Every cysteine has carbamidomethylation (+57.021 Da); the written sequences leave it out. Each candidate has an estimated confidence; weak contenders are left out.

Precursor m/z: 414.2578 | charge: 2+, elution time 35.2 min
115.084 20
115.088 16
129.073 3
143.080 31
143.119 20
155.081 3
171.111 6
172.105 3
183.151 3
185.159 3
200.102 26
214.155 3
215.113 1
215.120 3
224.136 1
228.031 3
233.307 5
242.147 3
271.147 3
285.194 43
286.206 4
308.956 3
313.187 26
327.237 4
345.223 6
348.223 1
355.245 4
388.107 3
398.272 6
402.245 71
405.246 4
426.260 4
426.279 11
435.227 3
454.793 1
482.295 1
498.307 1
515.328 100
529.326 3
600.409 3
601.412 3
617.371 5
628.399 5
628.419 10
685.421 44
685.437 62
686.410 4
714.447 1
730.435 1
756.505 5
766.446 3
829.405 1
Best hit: AAGLIGLGR (65%); alternatively AAGILGLGR (30%)
The sequence fits with Ile and with Leu.
Matched peaks for the leading candidate: y5 at 515.33 | y4 at 402.25 | y7 at 685.44 | a4 at 285.19 | b2 at 143.08 | b3 at 200.10 | b4 at 313.19 | int. GL-CO at 143.12 | a2 at 115.09 | b5 at 426.28 | y6 at 628.42 | int. GL at 171.11 | y3 at 345.22 | a5 at 398.27 | parent-H2O^2 at 405.25 | a3 at 172.11 | int. AGL at 242.15 | y2-NH3 at 215.11 | y5-NH3 at 498.31

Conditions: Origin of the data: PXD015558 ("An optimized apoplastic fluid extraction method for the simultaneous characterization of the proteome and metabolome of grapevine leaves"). The sample analysed here came from Vitis vinifera. Sample conditions: material: leaf apoplastic fluid; extract: apoplastic proteins, methanol/ammonium acetate precipitated, in-gel trypsin digest. Digestion was done with trypsin. Instrument = TripleTOF 6600.